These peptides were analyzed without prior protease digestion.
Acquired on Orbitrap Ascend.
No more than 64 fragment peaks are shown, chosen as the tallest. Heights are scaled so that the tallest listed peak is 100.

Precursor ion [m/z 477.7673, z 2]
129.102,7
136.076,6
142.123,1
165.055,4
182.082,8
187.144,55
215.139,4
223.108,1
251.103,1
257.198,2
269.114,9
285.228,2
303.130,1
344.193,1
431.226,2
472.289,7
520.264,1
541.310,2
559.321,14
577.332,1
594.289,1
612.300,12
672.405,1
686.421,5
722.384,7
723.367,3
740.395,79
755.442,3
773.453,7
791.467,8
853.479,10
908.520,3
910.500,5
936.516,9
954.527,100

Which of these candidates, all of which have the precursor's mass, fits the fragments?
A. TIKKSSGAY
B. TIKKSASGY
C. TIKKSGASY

C - TIKKSGASY. The b and y ion matches total 6 for A, 6 for B and 8 for C.

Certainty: 0.99
Fragment matches:
* 182.08 = y1
* 269.11 = y2
* 612.30 = y6
* 740.40 = y7
* 853.48 = y8
* 215.14 = b2
* 686.42 = b7
* 773.45 = b8
* 251.10 = y2-H2O
* 594.29 = y6-H2O
* 722.38 = y7-H2O
* 723.37 = y7-NH3
* 755.44 = b8-H2O
* 187.14 = a2
* 954.53 = p
* 257.20 = KK internal
* 303.13 = SGAS internal
* 344.19 = KSGA internal
* 136.08 = immonium Y